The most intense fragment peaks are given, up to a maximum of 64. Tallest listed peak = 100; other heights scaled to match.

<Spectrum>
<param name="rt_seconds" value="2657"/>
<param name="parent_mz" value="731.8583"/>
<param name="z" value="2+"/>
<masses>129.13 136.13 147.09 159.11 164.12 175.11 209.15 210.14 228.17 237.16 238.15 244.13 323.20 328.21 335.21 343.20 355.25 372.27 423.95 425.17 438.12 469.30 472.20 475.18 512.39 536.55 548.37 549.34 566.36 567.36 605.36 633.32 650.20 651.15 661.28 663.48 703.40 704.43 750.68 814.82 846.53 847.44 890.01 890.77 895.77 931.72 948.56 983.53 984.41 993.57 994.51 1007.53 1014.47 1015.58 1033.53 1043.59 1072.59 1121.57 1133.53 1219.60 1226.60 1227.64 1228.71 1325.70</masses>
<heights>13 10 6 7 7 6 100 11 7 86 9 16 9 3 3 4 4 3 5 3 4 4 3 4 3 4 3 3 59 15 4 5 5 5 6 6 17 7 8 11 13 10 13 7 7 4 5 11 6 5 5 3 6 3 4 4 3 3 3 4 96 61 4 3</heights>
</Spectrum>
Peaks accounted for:
y1-H2O	129.13
y1	147.09
imm(W)	159.11
a2	209.15
b2	237.16
y2	244.13
y3-NH3	355.25
y3	372.27
y4	469.30
y5-H2O	548.37
y5	566.36
y5 isotope	567.36
y11++	663.48
y8	1014.47
y8 isotope	1015.58
b10	1219.60
y10	1226.60
y10 isotope	1227.64
y11	1325.70
Plausible peptides:
  HVPDDFWPPQPK [high, 99%]
Theoretical neutral mass: 1461.7041 Da; Mass error: -1.4 ppm; Explained intensity: 64%; Bonds covered: 8 of 11; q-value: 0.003; From protein: Protein flightless-1 homolog (Flii, Q9JJ28); Organism: Mus musculus; Measured neutral mass: 1461.702 Da; Cleavage: one end was not made by the enzyme; Residues whose order the peaks leave open: P3-D4, D5-W7

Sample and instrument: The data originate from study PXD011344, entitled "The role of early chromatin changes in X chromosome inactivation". The origin of the sample is Mus musculus. Conditions of this sample: strain: TX1072 female embryonic stem cell line or derived clone; material: embryonic stem cell nuclear extract; extract: anti-FLAG immunoprecipitation, on-bead digest. The proteins underwent trypsin digestion. Spectra were acquired by HCD fragmentation; the instrument was Orbitrap Fusion. Fragment m/z values are accurate only to about 0.5.